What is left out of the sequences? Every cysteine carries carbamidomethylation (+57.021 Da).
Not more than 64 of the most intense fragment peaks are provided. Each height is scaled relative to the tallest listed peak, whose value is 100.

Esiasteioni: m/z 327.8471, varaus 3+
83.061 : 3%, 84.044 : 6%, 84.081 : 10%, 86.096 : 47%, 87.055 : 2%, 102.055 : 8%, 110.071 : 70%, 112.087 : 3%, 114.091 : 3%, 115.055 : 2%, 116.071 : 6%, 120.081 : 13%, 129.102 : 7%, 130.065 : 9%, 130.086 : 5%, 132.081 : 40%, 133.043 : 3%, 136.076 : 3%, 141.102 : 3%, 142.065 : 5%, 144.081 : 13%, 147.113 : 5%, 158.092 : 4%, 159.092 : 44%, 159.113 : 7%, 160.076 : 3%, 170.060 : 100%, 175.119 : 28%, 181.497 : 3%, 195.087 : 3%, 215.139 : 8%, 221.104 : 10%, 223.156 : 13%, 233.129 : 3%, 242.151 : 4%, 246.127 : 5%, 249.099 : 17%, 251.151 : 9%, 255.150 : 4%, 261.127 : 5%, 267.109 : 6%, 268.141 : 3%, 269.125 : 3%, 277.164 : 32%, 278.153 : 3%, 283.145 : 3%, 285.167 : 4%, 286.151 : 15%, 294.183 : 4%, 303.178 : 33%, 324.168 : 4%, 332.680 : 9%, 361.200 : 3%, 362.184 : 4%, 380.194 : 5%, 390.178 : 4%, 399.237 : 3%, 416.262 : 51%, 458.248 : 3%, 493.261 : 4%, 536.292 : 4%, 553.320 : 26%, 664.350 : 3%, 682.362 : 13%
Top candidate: WLEHIQR (0.99)
Modified residues: none
Intensity explained: 59%
Bonds covered: 5 of 6
Protein: FHA domain-containing protein (TGME49_267600, S8EYV9)
Organism: Toxoplasma gondii
Order not fixed by the main ion series: W1-L2
Fragment matches: 110.071: immonium H | 416.262: y(3) | 86.096: immonium L/I | 159.092: immonium W | 303.178: y(2) | 277.164: y(4)++ | 175.119: y(1) | 553.320: y(4) | 249.099: internal EH-H2O | 286.151: y(2)-NH3 | 223.156: internal HI-CO | 682.362: y(5) | 332.680: y(5)-H2O++ | 251.151: internal HI | 102.055: immonium E | 84.044: immonium E-H2O | 267.109: internal EH | 380.194: internal LEH | 242.151: internal IQ | 362.184: internal LEH-H2O | 158.092: y(1)-NH3 | 536.292: y(4)-NH3 | 285.167: y(2)-H2O | 399.237: y(3)-NH3 | 112.087: immonium R-NH3 | 664.350: y(5)-H2O

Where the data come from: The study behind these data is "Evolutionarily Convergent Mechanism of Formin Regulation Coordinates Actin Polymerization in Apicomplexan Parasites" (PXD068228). The origin of the sample is Toxoplasma gondii ME49. The peptides result from digestion with trypsin. Note that the instrument was Orbitrap Eclipse.